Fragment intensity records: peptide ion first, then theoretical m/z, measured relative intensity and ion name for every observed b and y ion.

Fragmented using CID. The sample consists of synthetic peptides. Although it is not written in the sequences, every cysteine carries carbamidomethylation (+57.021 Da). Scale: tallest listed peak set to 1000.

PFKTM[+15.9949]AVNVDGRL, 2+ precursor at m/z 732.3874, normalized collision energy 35
666.840; 1000 b12(2+)
1091.551; 767 y10
610.327; 733 y11(2+)
345.224; 600 y3
1119.550; 500 b10
673.363; 433 y6
683.861; 433 y12(2+)
990.504; 400 y9
373.223; 300 b3
843.468; 300 y8
546.279; 267 y10(2+)
772.431; 267 y7
460.251; 233 y4
692.344; 200 b6
791.412; 200 b7
474.271; 167 b4
502.765; 167 b9(2+)
559.320; 167 y5
1004.523; 167 b9
621.307; 133 b5
245.128; 100 b2
288.203; 100 y2
346.675; 100 b6(2+)
560.279; 100 b10(2+)
905.455; 100 b8
588.790; 67 b11(2+)
1219.646; 67 y11

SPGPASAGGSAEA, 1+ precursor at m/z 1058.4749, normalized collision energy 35
874.390; 1000 y11
969.427; 520 b12
840.385; 270 b11
817.369; 250 y10
971.443; 120 y12
568.273; 100 b7
562.247; 50 y7
769.348; 50 b10
410.203; 40 b5
625.294; 40 b8
649.279; 40 y8
682.315; 40 b9
434.188; 30 y5
497.235; 20 b6
720.316; 20 y9
491.210; 10 y6

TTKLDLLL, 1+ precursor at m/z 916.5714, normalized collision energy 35
785.477; 1000 b7
672.393; 310 b6
559.309; 110 b5
714.476; 70 y6
444.282; 50 b4

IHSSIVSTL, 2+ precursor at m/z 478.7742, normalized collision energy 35
637.367; 1000 b6
320.182; 430 y3
825.446; 390 b8
413.227; 370 b8(2+)
724.399; 360 b7
538.298; 280 b5
233.150; 250 y2
419.250; 180 y4
706.398; 100 y7
422.232; 90 y8(2+)
619.366; 60 y6
251.150; 40 b2
269.653; 40 b5(2+)
319.187; 40 b6(2+)
425.214; 20 b4
213.111; 10 b4(2+)

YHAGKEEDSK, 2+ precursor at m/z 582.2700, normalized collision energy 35
863.411; 1000 y8
930.395; 690 b8
301.130; 620 b2
500.738; 340 y9(2+)
234.145; 330 y2
792.373; 270 y7
372.167; 220 b3
557.283; 80 b5
607.257; 70 y5
304.132; 60 y5(2+)
478.214; 50 y4
1017.427; 50 b9
432.209; 40 y8(2+)
815.368; 40 b7
349.172; 30 y3
509.217; 30 b9(2+)
735.352; 30 y6
686.326; 20 b6
1000.469; 20 y9
465.701; 10 b8(2+)

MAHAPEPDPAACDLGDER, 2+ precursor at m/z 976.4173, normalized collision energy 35
1103.479; 1000 y10
1541.654; 780 y14
849.356; 660 b8
875.378; 580 y16(2+)
411.181; 340 b4
1315.558; 260 y12
589.294; 210 y5
806.849; 160 y15(2+)
1363.541; 150 b13
340.144; 130 b3
637.276; 120 b6
1648.673; 120 b16
304.162; 100 y2
1612.691; 100 y15
771.330; 80 y14(2+)
864.352; 70 y7
935.389; 60 y8
658.283; 40 y12(2+)
1088.483; 30 b11
476.210; 20 y4
552.243; 20 y10(2+)
704.321; 20 y6
910.897; 20 y17(2+)
946.409; 20 b9
1017.446; 20 b10
1248.514; 20 b12
1444.601; 20 y13
1476.625; 20 b14
1777.716; 20 b17
1218.505; 10 y11

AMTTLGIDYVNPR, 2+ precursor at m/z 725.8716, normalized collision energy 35
933.479; 1000 y8
763.373; 560 y6
386.215; 380 y3
1065.529; 230 b10
1179.571; 220 b11
876.457; 210 y7
688.370; 200 b7
272.172; 180 y2
648.346; 180 y5
624.833; 150 y11(2+)
518.264; 140 b5
485.283; 130 y4
1046.563; 110 y9
803.397; 90 b8
575.286; 70 b6
966.460; 70 b9
1147.611; 60 y10
574.309; 30 y10(2+)
690.353; 30 y12(2+)
1248.658; 30 y11
523.785; 20 y9(2+)
304.133; 10 b3
405.180; 10 b4

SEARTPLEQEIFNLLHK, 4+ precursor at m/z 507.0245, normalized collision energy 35
603.672; 1000 y15(3+)
217.082; 50 b2
571.278; 50 b10(2+)
626.995; 40 b16(3+)
635.843; 40 y10(2+)
442.727; 30 b8(2+)
494.277; 30 y12(3+)
579.993; 30 y14(3+)
378.206; 20 b7(2+)
627.820; 20 b11(2+)
646.686; 20 y16(3+)
692.385; 20 y11(2+)
771.451; 20 y6
312.695; 10 y5(2+)
545.268; 10 b5
624.383; 10 y5
755.405; 10 b7

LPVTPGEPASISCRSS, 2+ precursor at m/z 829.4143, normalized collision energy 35
1247.568; 1000 y12
964.452; 630 y9
624.288; 330 y12(2+)
674.812; 240 y13(2+)
1348.616; 190 y13
772.872; 180 y15(2+)
596.246; 140 y5
694.377; 120 b7
411.260; 110 b4
1150.516; 80 y11
796.362; 70 y7
776.893; 60 b15(2+)
1447.685; 60 y14
709.330; 40 y6
1062.583; 40 b11
1093.494; 40 y10
310.213; 20 b3
482.729; 20 y9(2+)
509.214; 20 y4
724.346; 20 y14(2+)
733.377; 20 b14(2+)
867.399; 20 y8
565.334; 10 b6
862.467; 10 b9
949.499; 10 b10